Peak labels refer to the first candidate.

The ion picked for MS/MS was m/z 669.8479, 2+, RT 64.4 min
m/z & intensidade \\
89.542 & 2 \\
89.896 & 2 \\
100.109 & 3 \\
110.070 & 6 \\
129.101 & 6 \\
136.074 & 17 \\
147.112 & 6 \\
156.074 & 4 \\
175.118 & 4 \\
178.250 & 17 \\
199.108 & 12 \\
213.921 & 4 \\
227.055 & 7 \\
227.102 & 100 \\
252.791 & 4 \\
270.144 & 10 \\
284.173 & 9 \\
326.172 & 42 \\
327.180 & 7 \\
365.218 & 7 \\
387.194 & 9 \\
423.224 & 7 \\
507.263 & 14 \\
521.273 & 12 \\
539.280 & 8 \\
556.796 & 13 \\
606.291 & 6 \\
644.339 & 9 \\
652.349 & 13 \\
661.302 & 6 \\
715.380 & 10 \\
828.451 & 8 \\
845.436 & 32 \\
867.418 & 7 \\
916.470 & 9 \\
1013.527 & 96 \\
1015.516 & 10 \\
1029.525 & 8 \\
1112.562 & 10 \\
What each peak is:
  147.112 y1 +K
  845.436 y7
  916.470 y8 +A
  1013.527 y9 +P
  507.263 y9^2+
  556.796 y10^2+ +V
  227.102 b2 +PE
  326.172 b3 +V
  423.224 b4 +P
  129.101 y1-H2O
  387.194 y3-H2O
  199.108 a2
  270.144 int. APT
  365.218 int. VPAP
Best hit: PEVPAPTKNEEK (very likely)
Theoretical neutral mass: 1337.6827 Da
Error: -1.1 ppm
Share of listed intensity explained: 65%
Bonds covered: 5 of 11
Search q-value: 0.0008
Neutral mass: 1337.681 Da
Termini: one end was not made by the enzyme
Order not fixed by the main ion series: P1-E2, P6-E11

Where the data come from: Conditions of this sample: organism: Saccharomyces cerevisiae. Digestion protease: trypsin. For these spectra the fragmentation method was HCD.